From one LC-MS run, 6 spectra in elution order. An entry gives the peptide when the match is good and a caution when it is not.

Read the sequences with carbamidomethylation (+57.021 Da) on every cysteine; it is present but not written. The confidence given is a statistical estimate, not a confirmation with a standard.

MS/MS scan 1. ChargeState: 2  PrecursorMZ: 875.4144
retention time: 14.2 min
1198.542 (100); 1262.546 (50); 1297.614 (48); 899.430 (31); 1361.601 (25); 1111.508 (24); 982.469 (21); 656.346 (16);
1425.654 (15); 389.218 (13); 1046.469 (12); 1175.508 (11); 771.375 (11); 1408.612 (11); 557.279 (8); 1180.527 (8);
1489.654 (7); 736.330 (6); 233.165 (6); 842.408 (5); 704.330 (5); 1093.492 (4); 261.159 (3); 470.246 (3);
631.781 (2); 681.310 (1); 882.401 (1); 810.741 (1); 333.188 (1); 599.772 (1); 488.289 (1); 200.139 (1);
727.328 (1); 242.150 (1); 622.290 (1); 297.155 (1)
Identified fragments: none made
Call: none found
Neutral mass: 1748.814 Da

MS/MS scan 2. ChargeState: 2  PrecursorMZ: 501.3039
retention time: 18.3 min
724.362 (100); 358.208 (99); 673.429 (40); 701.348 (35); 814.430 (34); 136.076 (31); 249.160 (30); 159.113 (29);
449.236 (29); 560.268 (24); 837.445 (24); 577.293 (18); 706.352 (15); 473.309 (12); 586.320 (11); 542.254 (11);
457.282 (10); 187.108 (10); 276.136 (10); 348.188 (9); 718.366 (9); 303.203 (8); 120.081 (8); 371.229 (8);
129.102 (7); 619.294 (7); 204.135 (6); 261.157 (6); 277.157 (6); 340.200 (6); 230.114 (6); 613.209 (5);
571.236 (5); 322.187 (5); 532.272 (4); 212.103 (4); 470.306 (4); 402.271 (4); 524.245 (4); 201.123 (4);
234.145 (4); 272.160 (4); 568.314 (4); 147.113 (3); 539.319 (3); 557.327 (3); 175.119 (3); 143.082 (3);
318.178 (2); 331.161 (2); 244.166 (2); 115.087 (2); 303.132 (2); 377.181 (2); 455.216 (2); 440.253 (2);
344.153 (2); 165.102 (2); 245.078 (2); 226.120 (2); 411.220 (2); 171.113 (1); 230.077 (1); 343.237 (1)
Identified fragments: 147.113 = y1 +K, 204.135 = y2 +G, 303.203 = y3 +V, 402.271 = y4 +V, 473.309 = y5 +A, 673.429 = y7 +SI, 143.082 = b2 +AA, 230.114 = b3 +S, 129.102 = y1-H2O, 187.108 = y2-NH3, 212.103 = b3-H2O, 115.087 = a2
Call: AASVSIAVVGK [highly likely, 90%]
Mass error: +1.5 ppm; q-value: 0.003; Neutral mass: 1000.593 Da

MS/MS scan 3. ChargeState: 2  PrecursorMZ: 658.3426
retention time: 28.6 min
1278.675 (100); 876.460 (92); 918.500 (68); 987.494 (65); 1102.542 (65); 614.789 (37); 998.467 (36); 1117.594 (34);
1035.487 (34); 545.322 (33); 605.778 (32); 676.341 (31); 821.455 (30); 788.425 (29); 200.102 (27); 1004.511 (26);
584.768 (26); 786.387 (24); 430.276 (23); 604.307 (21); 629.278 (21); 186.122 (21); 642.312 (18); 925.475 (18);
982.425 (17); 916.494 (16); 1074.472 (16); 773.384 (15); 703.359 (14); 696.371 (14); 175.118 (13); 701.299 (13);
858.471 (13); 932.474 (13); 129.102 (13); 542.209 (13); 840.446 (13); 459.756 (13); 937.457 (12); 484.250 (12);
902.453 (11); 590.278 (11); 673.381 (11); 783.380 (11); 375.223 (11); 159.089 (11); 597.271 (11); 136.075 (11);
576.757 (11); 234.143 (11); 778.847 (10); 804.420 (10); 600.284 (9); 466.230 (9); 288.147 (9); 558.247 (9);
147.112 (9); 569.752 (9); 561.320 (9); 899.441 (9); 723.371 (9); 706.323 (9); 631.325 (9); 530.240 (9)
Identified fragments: 147.112 = y1 +K, 375.223 = y3 +LD, 545.322 = y5 +AV, 916.494 = y8 +EEL, 1102.542 = y10 +GE, 129.102 = y1-H2O, 186.122 = a2
Call: NVGEEELAVLDK [more likely than not, 70%]
Neutral mass: 1314.671 Da

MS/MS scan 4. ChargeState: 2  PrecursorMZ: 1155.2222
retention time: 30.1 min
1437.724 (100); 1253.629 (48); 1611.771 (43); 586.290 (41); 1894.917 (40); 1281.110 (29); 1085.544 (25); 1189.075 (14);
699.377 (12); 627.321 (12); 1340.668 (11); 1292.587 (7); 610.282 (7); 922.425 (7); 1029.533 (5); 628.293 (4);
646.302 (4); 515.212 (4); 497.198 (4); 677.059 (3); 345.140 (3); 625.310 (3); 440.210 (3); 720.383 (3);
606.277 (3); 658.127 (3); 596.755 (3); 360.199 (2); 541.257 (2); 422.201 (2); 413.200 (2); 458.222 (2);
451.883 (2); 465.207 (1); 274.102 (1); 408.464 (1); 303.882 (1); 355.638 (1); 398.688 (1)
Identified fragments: none made
Call: unassigned
Neutral mass: 2308.430 Da

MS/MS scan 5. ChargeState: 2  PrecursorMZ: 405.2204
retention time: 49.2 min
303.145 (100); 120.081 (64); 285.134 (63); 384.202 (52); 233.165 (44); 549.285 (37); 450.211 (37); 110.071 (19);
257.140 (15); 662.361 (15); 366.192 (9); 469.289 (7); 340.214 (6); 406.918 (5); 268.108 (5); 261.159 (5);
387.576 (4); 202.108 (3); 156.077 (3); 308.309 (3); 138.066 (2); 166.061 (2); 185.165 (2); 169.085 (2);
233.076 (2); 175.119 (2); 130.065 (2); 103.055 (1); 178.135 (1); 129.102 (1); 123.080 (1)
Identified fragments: 175.119 = y1 +R, 549.285 = y5, 662.361 = y6 +L, 261.159 = b2 +FL, 233.165 = a2, 120.081 = Imm-F
Call: FLM[Oxidation]GVAR [less likely, 35%]
Neutral mass: 808.426 Da

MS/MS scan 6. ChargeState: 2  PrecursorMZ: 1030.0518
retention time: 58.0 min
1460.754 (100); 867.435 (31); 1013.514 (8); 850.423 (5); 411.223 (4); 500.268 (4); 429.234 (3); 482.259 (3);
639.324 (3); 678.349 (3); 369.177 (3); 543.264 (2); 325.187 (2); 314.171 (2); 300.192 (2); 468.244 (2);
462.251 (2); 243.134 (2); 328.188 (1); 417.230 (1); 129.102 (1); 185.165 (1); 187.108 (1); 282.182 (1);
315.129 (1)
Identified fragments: 462.251 = y4, 1460.754 = y13, 187.108 = b2 +SV, 300.192 = b3 +I, 429.234 = b4 +E, 500.268 = b5 +A, 129.102 = y1-H2O, 282.182 = b3-H2O, 411.223 = b4-H2O, 482.259 = b5-H2O, 243.134 = int(IE), 314.171 = int(IEA), 325.187 = int(PNL)
Call: SVIEAVPNLSMIETIDSIK [highly likely, 90%]
Mass error: -1.4 ppm; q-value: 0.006; Neutral mass: 2058.089 Da

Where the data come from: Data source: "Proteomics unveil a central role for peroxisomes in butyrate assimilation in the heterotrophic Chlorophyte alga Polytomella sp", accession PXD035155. The sample was prepared from Polytomella sp. SAG 198.80. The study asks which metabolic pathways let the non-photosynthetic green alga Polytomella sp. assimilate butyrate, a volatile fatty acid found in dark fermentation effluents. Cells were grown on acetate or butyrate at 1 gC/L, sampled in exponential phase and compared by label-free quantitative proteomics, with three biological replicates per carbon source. Experimental condition: strain: SAG 198.80; material: cells; medium: HAP medium with acetate (1 gC/L); time: exponential growth phase. The digest was prepared with trypsin. MS instrument: Q Exactive HF.